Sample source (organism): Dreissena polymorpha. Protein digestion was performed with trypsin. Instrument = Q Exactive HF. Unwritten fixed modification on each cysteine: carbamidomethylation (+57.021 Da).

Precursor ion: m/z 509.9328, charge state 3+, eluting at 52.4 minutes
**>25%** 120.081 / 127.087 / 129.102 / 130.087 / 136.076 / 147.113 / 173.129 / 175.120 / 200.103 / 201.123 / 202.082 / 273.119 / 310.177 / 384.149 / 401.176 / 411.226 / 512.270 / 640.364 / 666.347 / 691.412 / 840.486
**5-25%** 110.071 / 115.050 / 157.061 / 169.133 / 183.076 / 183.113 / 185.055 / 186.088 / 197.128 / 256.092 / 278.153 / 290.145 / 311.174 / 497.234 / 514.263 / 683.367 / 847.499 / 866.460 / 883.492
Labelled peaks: 129.102 [y1-H2O+], 130.087 [y1-NH3+], 136.076 [imm. Y], 147.113 [y1+], 173.129 [internal-SI-CO], 183.113 [internal-SI-H2O], 185.055 [b2-NH3+], 186.088 [internal-NA], 200.103 [internal-AQ], 201.123 [internal-SI], 202.082 [b2+], 256.092 [b3-NH3+], 273.119 [b3+], 310.177 [y2+], 384.149 [b4-NH3+], 401.176 [b4+], 411.226 [y3+], 497.234 [b5-NH3+], 512.270 [y4+], 514.263 [b5+], 666.347 [y5-NH3+], 683.367 [y5+], 866.460 [y7-NH3+], 883.492 [y7+]
Candidate peptides:
  SNAQIMSIK(+43.01)TTYK - probable
PTMs: carbamylation on K9; Molecular formula: C65H110N18O22S; Error: +0.2 ppm; Explained intensity: 71%; Cleavages seen: 10 of 12; Precursor neutral mass: 1526.777 Da